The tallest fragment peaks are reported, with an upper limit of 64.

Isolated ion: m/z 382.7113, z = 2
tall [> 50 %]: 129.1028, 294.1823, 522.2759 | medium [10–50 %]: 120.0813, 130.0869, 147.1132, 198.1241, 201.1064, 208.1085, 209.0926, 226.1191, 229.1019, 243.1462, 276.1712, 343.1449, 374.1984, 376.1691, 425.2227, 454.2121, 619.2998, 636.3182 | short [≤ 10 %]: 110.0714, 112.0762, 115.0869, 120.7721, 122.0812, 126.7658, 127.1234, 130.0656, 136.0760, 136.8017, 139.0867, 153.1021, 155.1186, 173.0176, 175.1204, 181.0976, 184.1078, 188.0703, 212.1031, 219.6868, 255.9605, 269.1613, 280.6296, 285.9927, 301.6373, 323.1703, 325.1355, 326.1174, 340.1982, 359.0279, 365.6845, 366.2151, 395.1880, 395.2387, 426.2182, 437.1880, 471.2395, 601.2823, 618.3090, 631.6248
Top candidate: KNPMFK
Posterior probability: 98%
Other contenders: none found
Molecular formula: C35H57N9O8S; Calculated monoisotopic mass: 763.4051 Da; Precursor mass error: +3.9 ppm; Protein match: Cobalamin binding intrinsic factor (CBLIF, P27352); Position in protein: 353-358; Protein's organism: Homo sapiens
Matched peaks: imm. F 120.0813; y1-H2O+ 129.1028; y1-NH3+ 130.0869; y1+ 147.1132; internal NP-CO 184.1078; internal PM-CO 201.1064; internal NP 212.1031; b2-NH3+ 226.1191; internal PM 229.1019; b2+ 243.1462; y2-H2O+ 276.1712; y2+ 294.1823; b3-NH3+ 323.1703; b3+ 340.1982; internal NPM 343.1449; p-NH3++ 374.1984; internal PMF 376.1691; y3+ 425.2227; b4-NH3+ 454.2121; b4+ 471.2395; y4+ 522.2759; b5-NH3+ 601.2823; b5+ 618.3090; y5+ 636.3182

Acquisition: The sample originates from Homo sapiens. Cleavage enzyme: trypsin. Fragment ions were generated by HCD.